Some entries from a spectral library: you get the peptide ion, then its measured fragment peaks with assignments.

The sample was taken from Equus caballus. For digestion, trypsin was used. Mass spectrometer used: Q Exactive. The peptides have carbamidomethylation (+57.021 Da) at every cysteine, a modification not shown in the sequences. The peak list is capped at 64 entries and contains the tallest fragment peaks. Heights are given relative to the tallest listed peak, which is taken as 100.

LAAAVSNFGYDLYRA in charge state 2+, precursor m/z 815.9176
1205.5605	59 (y10)
1199.5699	26
1100.5198	34 (y9-H2O)
1004.4778	28 (y8)
926.4878	42
857.4142	35 (y7)
522.3031	32 (y4)
449.7371	25
327.2029	27 (b4)
316.1293	29
261.1599	37
256.1657	100 (b3)
233.1649	36
211.1445	26
201.1234	29
185.1286	82 (b2)
175.1190	28
173.1284	28
157.1337	29 (a2)
136.0758	84 (imm(Y))
120.0811	81 (imm(F))
Probability: 0.99